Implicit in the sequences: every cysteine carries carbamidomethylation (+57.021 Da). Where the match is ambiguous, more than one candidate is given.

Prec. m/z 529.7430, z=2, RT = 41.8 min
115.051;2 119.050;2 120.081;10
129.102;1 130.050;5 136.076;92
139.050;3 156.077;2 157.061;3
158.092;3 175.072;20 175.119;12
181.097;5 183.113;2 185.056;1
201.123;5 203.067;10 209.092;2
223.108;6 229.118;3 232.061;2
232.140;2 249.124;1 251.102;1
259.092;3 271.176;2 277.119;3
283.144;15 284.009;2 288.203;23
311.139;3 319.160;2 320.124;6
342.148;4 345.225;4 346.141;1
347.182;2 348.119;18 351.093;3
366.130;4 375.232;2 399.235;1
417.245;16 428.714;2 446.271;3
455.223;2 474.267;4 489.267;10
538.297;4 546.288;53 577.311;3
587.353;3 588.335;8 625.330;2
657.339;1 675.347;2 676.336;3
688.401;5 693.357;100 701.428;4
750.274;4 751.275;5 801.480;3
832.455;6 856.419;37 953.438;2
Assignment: DSYFEELR
Est. probability: 99%
Competing matches: nothing close
Elemental formula: C47H67N11O17
Theoretical neutral mass: 1057.4716 Da
Precursor error: -0.2 ppm
Intensity explained: 77%
Protein: Rho guanine nucleotide exchange factor 25 (ARHGEF25, Q86VW2)
Residues: 268-275
Organism: Homo sapiens
Peak annotations:
120.08  Imm-F
136.08  Imm-Y
158.09  y1-17
175.07  a2
175.12  y1
185.06  b2-18
203.07  b2
223.11  SY-28 internal
249.12  FE-28 internal
251.10  SY internal
259.09  EE internal
271.18  y2-17
277.12  FE internal
283.14  YF-28 internal
288.20  y2
311.14  YF internal
347.18  y5(2+)
348.12  b3-18
366.13  b3
399.24  y3-18
417.25  y3
428.71  y6(2+)
546.29  y4
675.35  y5-18
676.34  y5-17
693.36  y5
856.42  y6

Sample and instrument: Source species: Homo sapiens. The fragments were produced by HCD.